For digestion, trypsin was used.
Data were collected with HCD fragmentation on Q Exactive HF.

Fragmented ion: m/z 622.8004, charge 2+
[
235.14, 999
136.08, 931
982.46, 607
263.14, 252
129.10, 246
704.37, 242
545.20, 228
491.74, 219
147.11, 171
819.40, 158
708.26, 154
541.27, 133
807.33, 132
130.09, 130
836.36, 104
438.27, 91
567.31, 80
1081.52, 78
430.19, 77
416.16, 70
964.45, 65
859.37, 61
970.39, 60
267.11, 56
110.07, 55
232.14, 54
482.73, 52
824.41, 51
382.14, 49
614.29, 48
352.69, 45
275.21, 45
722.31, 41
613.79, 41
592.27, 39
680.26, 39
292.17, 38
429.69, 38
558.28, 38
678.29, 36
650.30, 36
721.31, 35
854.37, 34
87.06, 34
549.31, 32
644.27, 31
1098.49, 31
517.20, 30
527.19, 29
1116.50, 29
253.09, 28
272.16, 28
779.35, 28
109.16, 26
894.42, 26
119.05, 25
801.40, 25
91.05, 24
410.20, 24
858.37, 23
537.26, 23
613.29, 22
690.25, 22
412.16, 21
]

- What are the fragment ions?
  147.11,y1
275.21,y2
438.27,y3
567.31,y4
704.37,y5
352.69,y5++
819.40,y6
410.20,y6++
982.46,y7
491.74,y7++
1081.52,y8
541.27,y8++
263.14,b2
678.29,b5
807.33,b6
970.39,b7
1098.49,b8
129.10,y1-H2O
130.09,y1-NH3
549.31,y4-H2O
801.40,y6-H2O
964.45,y7-H2O
482.73,y7-H2O++
235.14,a2
613.79,parent-H2O++
614.29,parent-NH3++
253.09,int(DH)
267.11,int(HE)
292.17,int(YK)
382.14,int(DHE)
416.16,int(YDH)
545.20,int(YDHE)
110.07,imm(H)
136.08,imm(Y)

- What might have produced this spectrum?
  YVYDHEYKK
Match probability: 0.99